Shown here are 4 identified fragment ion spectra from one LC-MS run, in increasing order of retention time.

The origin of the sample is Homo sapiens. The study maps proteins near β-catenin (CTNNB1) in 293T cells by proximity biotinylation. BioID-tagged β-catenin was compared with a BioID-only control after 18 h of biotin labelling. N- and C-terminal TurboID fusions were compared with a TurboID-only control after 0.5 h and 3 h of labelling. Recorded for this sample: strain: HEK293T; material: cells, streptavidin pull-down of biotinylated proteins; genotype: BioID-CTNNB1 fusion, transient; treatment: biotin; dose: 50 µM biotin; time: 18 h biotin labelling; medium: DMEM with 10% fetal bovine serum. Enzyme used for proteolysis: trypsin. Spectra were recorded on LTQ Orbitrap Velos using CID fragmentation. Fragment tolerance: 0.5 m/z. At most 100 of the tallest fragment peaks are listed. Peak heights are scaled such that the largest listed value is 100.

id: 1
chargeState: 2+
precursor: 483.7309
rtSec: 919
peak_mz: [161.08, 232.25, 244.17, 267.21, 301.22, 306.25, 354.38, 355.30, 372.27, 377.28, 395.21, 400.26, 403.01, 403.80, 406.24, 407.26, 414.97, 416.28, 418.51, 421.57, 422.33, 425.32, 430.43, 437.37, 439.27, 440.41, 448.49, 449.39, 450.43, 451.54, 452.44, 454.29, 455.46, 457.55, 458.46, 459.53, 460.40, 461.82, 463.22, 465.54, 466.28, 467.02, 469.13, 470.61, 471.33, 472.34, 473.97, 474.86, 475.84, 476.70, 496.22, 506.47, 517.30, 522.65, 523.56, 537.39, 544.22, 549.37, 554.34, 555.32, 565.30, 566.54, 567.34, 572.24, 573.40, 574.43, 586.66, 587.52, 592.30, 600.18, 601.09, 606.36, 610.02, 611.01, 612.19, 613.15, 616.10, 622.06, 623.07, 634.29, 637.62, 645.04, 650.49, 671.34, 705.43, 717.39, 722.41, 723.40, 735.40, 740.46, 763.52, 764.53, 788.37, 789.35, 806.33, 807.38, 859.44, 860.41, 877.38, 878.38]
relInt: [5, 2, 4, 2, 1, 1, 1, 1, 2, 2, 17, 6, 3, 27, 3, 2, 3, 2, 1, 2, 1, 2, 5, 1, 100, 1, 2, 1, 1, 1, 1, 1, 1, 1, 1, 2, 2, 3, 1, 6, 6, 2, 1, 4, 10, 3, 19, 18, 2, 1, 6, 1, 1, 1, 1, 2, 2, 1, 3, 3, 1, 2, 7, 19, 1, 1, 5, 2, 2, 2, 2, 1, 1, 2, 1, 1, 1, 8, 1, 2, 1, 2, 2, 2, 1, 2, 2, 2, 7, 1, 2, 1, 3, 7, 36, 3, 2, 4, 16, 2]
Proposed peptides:
#1 NEGVATYAAA (confident)
Elemental formula: C41H63N11O16
Explained intensity: 34%
Bonds covered: 7 of 9
Observed mass: 965.447 Da
Fragment ions:
| m/z | ion |
|---|---|
| 161.08 | y2 |
| 244.17 | b2 |
| 377.28 | y4-H2O |
| 395.21 | y4 |
| 400.26 | b4 |
| 471.33 | b5 |
| 472.34 | b5 M+1 |
| 496.22 | y5 |
| 554.34 | b6-H2O |
| 567.34 | y6 |
| 572.24 | b6 |
| 573.40 | b6 M+1 |
| 717.39 | b7-H2O |
| 735.40 | b7 |
| 788.37 | b8-H2O |
| 789.35 | b8-NH3 |
| 806.33 | b8 |
| 807.38 | b8 M+1 |
| 860.41 | b9-NH3 |
| 877.38 | b9 |
| 878.38 | b9 M+1 |

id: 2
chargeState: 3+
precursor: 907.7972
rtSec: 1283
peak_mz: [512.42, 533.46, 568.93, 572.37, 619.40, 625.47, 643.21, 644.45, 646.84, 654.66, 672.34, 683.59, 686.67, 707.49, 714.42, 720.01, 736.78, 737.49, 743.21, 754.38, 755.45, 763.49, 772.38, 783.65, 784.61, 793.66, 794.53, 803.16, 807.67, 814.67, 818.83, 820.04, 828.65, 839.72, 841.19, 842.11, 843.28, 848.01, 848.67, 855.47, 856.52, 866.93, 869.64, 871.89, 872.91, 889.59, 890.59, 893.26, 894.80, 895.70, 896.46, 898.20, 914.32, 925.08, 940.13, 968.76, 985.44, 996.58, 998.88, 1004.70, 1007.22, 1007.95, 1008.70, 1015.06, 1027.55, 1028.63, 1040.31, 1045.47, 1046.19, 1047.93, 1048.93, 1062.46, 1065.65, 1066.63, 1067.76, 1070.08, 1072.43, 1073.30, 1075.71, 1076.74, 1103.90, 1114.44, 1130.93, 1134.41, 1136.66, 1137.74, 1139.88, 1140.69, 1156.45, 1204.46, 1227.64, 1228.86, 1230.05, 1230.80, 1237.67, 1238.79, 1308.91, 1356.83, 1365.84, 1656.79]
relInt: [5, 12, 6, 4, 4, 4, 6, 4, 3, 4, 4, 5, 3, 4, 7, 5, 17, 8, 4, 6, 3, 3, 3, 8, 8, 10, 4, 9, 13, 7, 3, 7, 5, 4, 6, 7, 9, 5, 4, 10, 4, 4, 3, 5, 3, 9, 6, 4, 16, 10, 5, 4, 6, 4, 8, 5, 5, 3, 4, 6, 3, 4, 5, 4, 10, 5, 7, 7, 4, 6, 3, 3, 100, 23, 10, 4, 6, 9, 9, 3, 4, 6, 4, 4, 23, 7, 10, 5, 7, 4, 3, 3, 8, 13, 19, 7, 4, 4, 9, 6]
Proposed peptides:
#1 AQDKEAAEAIEAEGATAPLTELLHSR (confident)
Elemental formula: C115H189N33O43
Explained intensity: 50%
Bonds covered: 16 of 25
Observed mass: 2720.370 Da
Fragment ions:
| m/z | ion |
|---|---|
| 533.46 | y9^2 |
| 572.37 | b5 |
| 625.47 | y5 |
| 683.59 | y13^2 |
| 707.49 | b14^2 |
| 714.42 | b7 |
| 737.49 | y6-NH3 |
| 754.38 | y6 |
| 755.45 | y6 M+1 |
| 784.61 | b16-H2O^2 |
| 793.66 | b16^2 |
| 803.16 | y23^3 |
| 843.28 | b8 |
| 848.01 | y16^2 |
| 855.47 | y7 |
| 856.52 | y7 M+1 |
| 940.13 | y18^2 |
| 1004.70 | y19^2 |
| 1027.55 | b10 |
| 1028.63 | b10 M+1 |
| 1065.65 | y9 |
| 1066.63 | y9 M+1 |
| 1075.71 | y21^2 |
| 1136.66 | y10 |
| 1137.74 | y10 M+1 |
| 1139.88 | y22^2 |
| 1227.64 | b12 |
| 1230.80 | b24^2 |
| 1237.67 | y11 |
| 1238.79 | y11 M+1 |
| 1365.84 | y13 |
| 1656.79 | b17 |

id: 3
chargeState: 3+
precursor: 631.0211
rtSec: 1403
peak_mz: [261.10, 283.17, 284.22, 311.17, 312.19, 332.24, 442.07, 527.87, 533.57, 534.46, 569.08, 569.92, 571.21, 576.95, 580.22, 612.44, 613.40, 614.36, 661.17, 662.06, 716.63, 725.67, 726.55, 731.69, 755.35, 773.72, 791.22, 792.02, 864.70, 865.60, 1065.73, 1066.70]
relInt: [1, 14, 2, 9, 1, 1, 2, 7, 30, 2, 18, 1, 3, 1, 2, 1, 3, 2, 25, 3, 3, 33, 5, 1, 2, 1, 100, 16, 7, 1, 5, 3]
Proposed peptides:
#1 YFMEAIAPPLLQELKK (fairly confident)
Elemental formula: C90H143N19O23S
Explained intensity: 83%
Bonds covered: 5 of 15
Observed mass: 1890.041 Da
Fragment ions:
| m/z | ion |
|---|---|
| 283.17 | a2 |
| 311.17 | b2 |
| 527.87 | y14^3 |
| 533.57 | y9^2 |
| 569.08 | y10^2 |
| 571.21 | b4 |
| 661.17 | y12^2 |
| 716.63 | y13-H2O^2 |
| 725.67 | y13^2 |
| 755.35 | b6 |
| 791.22 | y14^2 |
| 1065.73 | y9 |
| 1066.70 | y9 M+1 |

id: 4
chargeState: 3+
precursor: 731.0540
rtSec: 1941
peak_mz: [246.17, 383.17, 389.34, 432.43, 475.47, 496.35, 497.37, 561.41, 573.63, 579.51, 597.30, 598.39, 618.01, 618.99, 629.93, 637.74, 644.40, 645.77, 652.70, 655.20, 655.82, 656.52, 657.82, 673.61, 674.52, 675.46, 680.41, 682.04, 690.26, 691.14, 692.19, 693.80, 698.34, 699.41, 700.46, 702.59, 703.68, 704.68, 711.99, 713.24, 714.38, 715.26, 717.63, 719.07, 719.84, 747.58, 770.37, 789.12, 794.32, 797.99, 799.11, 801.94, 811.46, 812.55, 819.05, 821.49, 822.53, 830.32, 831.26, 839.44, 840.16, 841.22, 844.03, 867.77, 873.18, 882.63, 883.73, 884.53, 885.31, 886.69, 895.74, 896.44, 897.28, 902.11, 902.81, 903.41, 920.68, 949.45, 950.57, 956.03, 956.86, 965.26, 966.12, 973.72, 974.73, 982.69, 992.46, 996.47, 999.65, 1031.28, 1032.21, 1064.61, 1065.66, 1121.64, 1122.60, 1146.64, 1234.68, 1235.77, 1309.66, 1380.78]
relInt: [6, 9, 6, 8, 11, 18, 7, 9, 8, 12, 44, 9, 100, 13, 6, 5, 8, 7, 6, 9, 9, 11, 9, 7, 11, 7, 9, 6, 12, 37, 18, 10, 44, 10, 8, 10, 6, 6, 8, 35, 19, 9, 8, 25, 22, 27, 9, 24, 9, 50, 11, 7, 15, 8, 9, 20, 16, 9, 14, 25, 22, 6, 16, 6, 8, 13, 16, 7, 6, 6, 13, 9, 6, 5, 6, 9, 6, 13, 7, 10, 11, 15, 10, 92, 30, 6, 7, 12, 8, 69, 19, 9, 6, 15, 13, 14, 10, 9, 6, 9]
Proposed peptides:
#1 MLGSPVDSVLFYAITTLHNL (confident)
Elemental formula: C101H159N23O29S
Explained intensity: 34%
Bonds covered: 10 of 19
Observed mass: 2190.140 Da
Fragment ions:
| m/z | ion |
|---|---|
| 246.17 | y2 |
| 383.17 | y3 |
| 389.34 | b4 |
| 496.35 | y4 |
| 497.37 | y4 M+1 |
| 597.30 | y5 |
| 598.39 | y5 M+1 |
| 655.20 | b12^2 |
| 680.41 | y6-H2O |
| 691.14 | b13^2 |
| 698.34 | y6 |
| 699.41 | y6 M+1 |
| 747.58 | b14^2 |
| 789.12 | b15-H2O^2 |
| 797.99 | b15^2 |
| 811.46 | y7 |
| 812.55 | y7 M+1 |
| 839.44 | b16-H2O^2 |
| 882.63 | y8 |
| 902.11 | y16^2 |
| 973.72 | b18^2 |
| 999.65 | b10 |
| 1146.64 | b11 |
| 1309.66 | b12 |
| 1380.78 | b13 |